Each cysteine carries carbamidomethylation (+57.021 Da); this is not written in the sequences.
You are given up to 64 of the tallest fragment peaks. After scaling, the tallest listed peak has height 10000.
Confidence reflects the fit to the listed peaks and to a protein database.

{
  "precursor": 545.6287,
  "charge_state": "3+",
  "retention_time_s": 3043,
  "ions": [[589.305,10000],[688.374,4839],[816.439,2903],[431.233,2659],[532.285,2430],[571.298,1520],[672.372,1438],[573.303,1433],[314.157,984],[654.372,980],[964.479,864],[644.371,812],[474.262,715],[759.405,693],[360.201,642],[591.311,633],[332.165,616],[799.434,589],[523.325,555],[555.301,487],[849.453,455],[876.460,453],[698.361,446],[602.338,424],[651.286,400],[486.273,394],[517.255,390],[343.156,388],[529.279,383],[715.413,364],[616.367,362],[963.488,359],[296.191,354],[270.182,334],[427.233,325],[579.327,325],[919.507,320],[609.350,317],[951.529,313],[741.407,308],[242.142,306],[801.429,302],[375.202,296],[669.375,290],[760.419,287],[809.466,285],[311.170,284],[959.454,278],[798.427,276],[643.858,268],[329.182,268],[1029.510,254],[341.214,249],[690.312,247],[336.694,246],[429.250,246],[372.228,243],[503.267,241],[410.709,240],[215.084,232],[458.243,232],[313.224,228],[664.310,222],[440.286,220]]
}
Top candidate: MTVIGAVFGAVGTAGQR - 99%
PTMs: none | Molecular formula: C71H119N21O21S | Calculated mass: 1633.8610 Da | Error: +2.0 ppm | Share of listed intensity explained: 71% | Neutral mass: 1633.864 Da | Order not fixed by the main ion series: M1-V3, I4-A6, G15-R17
Ions assigned: 360.201 (y3) | 431.233 (y4) | 532.285 (y5) | 589.305 (y6) | 688.374 (y7) | 759.405 (y8) | 816.439 (y9) | 963.488 (y10) | 332.165 (b3) | 573.303 (b6) | 672.372 (b7) | 876.460 (b9) | 571.298 (y6-H2O) | 741.407 (y8-H2O) | 798.427 (y9-H2O) | 643.858 (y14-NH3++) | 215.084 (b2-H2O) | 314.157 (b3-H2O) | 427.233 (b4-H2O) | 555.301 (b6-H2O) | 654.372 (b7-H2O) | 801.429 (b8-H2O) | 270.182 (internal VIG) | 329.182 (internal AVGT) | 375.202 (internal GAVF)

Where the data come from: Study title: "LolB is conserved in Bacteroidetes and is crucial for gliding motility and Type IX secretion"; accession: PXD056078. Sampled organism(s): Flavobacterium johnsoniae. Membranes pelleted by ultracentrifugation, inner membrane solubilized with N-lauroylsarcosine; FASP trypsin digestion; nanoElute2 60 min gradient, C18 25 cm column; timsTOF Pro PASEF; PEAKS label-free quantification. The protein sample was treated with trypsin for digestion. Acquired on timsTOF Pro.